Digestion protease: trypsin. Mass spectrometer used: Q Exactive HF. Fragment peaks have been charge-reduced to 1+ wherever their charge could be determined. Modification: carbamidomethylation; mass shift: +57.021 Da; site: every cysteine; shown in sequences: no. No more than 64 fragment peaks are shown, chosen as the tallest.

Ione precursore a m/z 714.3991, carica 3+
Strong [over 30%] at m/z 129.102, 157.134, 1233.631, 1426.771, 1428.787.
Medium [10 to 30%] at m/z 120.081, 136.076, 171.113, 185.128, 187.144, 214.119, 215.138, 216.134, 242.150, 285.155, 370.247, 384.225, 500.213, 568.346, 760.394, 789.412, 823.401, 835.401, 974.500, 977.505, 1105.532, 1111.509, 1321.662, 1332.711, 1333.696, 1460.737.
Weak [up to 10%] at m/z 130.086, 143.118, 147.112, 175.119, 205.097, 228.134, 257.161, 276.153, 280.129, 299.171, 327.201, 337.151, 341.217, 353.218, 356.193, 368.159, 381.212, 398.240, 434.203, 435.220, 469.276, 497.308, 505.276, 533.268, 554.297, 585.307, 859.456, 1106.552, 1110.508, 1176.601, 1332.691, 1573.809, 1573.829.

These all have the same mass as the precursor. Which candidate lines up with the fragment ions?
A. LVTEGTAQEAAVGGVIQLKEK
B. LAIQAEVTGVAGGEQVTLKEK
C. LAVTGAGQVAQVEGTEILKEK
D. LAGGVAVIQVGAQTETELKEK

Pick D, LAGGVAVIQVGAQTETELKEK. The matched b and y ions number 2 for A, 4 for B, 3 for C and 14 for D.

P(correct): 99%
What each peak is:
1233.631,y11
129.102,y1-H2O
157.134,a2
285.155,QVG internal
185.128,b2
242.150,b3
370.247,a5
214.119,GGV internal
1460.737,y13
568.346,b7
977.505,y8
228.134,GVA internal
147.112,y1
341.217,VIQ internal
299.171,b4
327.201,GVAV internal
398.240,b5
859.456,y7-NH3
1332.691,y12
130.086,y1-NH3
1573.829,y14
469.276,b6
356.193,QVGA internal
276.153,y2
1176.601,y10